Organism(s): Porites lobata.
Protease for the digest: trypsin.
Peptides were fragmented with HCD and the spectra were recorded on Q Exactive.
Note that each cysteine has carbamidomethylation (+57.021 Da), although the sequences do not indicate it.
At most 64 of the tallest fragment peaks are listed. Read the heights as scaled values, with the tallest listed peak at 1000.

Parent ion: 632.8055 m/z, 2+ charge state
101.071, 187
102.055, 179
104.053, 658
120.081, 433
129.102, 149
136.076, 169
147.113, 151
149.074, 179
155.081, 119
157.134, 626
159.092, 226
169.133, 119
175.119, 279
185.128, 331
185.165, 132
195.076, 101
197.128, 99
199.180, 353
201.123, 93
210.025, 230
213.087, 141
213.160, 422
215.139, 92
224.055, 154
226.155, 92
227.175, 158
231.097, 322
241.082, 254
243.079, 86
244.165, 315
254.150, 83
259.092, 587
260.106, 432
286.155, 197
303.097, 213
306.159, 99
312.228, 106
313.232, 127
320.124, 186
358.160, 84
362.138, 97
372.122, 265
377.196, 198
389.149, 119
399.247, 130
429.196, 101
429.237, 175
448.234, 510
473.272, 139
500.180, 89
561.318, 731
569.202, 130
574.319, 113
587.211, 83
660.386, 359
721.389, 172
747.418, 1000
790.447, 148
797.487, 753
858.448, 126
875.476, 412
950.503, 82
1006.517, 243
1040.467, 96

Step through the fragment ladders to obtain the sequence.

The neutral mass calculated from the precursor m/z 632.8055 and charge 2+ is 1263.596 Da.

The y-ion series, read from the C-terminus, with a start of 19.018 (water plus a proton):
y1 175.119: +156.101 = R
y2 306.159: +131.040 = M
y3 377.196: +71.037 = A
y4 448.234: +71.038 = A
y5 561.318: +113.084 = L/I
y6 660.386: +99.068 = V
y7 747.418: +87.032 = S
y8 875.476: +128.058 = Q
y9 1006.517: +131.041 = M
From the last y ion to the intact peptide (MH+): 258.09 = maybe E + E

That gives {258.09}MQSVLAAMR; these steps do not settle the rest. L is written for L/I.

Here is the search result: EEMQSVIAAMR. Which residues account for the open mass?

EE accounts for the 258.09 gap (calc. 258.085).
The whole peptide comes to 1263.595 Da, against 1263.596 measured.

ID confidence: 99%
Identified fragments:
  101.071 imm Q
  102.055 a1
  104.053 imm M
  157.134 int(IA-28)
  175.119 y1
  185.128 int(IA)
  185.165 int(VI-28)
  213.160 int(VI)
  231.097 a2
  241.082 b2-18
  259.092 b2
  260.106 int(MQ)
  306.159 y2
  362.138 a3
  372.122 b3-18
  377.196 y3
  389.149 int(EMQ)
  429.237 y8-18(2+)
  448.234 y4
  500.180 b4-18
  561.318 y5
  587.211 b5-18
  660.386 y6
  747.418 y7
  858.448 y8-17
  875.476 y8
  1006.517 y9